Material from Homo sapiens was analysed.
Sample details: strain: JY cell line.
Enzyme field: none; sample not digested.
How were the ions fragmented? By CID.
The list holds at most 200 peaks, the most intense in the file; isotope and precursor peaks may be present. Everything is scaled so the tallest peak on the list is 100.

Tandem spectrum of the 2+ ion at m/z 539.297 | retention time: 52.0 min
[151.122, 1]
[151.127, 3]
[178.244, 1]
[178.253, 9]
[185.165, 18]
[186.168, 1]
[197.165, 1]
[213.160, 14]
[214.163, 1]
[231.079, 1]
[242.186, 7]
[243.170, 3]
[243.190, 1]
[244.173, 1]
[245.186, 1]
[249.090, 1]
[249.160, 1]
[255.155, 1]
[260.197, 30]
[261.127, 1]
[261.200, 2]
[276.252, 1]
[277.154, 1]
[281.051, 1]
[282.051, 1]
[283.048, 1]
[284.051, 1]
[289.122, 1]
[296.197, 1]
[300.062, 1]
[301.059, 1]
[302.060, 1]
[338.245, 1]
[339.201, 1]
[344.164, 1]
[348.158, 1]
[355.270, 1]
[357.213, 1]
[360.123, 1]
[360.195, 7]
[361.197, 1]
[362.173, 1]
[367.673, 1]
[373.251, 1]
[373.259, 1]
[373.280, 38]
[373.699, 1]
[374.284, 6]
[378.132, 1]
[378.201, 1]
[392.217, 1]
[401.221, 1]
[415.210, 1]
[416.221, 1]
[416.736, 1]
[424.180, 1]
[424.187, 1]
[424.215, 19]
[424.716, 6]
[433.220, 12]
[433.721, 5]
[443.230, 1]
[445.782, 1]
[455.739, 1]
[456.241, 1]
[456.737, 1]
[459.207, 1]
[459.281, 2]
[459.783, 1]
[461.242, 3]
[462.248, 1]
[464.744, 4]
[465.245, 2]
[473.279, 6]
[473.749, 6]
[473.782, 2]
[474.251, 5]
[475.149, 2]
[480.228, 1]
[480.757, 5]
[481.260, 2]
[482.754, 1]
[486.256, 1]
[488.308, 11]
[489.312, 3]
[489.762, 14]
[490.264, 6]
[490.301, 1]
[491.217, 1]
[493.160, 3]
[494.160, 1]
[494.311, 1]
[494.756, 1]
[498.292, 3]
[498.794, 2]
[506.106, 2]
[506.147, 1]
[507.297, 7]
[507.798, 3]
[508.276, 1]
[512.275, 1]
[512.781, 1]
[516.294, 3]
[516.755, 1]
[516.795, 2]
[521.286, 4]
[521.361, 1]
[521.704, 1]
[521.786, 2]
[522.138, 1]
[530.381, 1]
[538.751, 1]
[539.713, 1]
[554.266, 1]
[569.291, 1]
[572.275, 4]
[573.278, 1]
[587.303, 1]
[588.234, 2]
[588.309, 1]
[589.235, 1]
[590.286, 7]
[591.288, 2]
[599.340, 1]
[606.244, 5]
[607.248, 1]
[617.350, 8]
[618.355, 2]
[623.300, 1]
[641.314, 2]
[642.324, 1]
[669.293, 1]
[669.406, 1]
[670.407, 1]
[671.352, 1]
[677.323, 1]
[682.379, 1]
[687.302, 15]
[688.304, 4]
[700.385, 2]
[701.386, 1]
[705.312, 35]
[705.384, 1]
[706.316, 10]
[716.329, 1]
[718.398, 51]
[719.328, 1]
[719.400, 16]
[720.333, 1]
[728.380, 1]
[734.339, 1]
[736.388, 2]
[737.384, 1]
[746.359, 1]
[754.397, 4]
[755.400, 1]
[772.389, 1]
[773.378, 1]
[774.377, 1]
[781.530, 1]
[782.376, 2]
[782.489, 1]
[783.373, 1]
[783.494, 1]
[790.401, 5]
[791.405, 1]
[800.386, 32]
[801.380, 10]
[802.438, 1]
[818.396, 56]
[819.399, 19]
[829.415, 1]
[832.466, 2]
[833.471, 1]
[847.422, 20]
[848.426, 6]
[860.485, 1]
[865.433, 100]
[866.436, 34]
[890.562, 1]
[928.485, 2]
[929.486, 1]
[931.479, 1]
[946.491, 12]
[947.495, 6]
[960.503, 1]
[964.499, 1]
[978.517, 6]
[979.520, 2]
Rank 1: VLM[+15.9949]TEDIKL
Match probability: 0.99
Modified residues: oxidation on M3; Cleavages seen: 8 of 8; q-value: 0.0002; Protein match: Eukaryotic translation initiation factor 4 gamma 1 (EIF4G1, Q04637); Protein positions: 719-727; Species: Homo sapiens; Order not shown by the fragments: none
Labelled peaks: y2 (260.197), y3 (373.280), y4 (488.308), y5 (617.350), y6 (718.398), y7 (865.433), y7 2+ (433.220), y8 (978.517), y8 2+ (489.762), b2 (213.160), b3 (360.195), b4 (461.242), b5 (590.286), b6 (705.312), b7 (818.396), b8 (946.491), b8 2+ (473.749), y2-H2O (242.186), y2-NH3 (243.170), y3-H2O (355.270), y5-H2O (599.340), y6-H2O (700.385), y7-H2O (847.422), y7-CH4SO 2+ (401.221), y7-H2O 2+ (424.215), y8-H2O (960.503), y8-H2O 2+ (480.757), b3-CH4SO (296.197), b4-H2O (443.230), b5-H2O (572.275), b6-CH4SO (641.314), b6-H2O (687.302), b7-CH4SO (754.397), b7-H2O (800.386), b8-H2O (928.485), b8-H2O 2+ (464.744), a2 (185.165), a7 (790.401), prec-CH4SO 2+ (507.297), int M[+15.9949]T-H2O (231.079), int M[+15.9949]T (249.090), int LM[+15.9949] (261.127), int LM[+15.9949]T-H2O (344.164), int DIK (357.213), int M[+15.9949]TE-H2O (360.123), int LM[+15.9949]T (362.173), int M[+15.9949]TE (378.132), int TEDI (459.207), int EDIK (486.256), int LM[+15.9949]TE (491.217), int M[+15.9949]TED (493.160), a2 isotope (186.168), b2 isotope (214.163), y2-H2O isotope (243.190), y2-NH3 isotope (244.173), y2 isotope (261.200), b3 isotope (361.197), y3 isotope (374.284), y7-H2O 2+ isotope (424.716), y7 2+ isotope (433.721), b4 isotope (462.248), b8-H2O 2+ isotope (465.245), b8 2+ isotope (474.251), y8-H2O 2+ isotope (481.260), y4 isotope (489.312), y8 2+ isotope (490.264), int M[+15.9949]TED isotope (494.160), prec-CH4SO 2+ isotope (507.798), b5-H2O isotope (573.278), b5 isotope (591.288), y5 isotope (618.355), b6-H2O isotope (688.304), y6-H2O isotope (701.386), b6 isotope (706.316), y6 isotope (719.400), b7-CH4SO isotope (755.400), a7 isotope (791.405), b7 isotope (819.399), y7-H2O isotope (848.426), y7 isotope (866.436), b8-H2O isotope (929.486), b8 isotope (947.495), y8 isotope (979.520)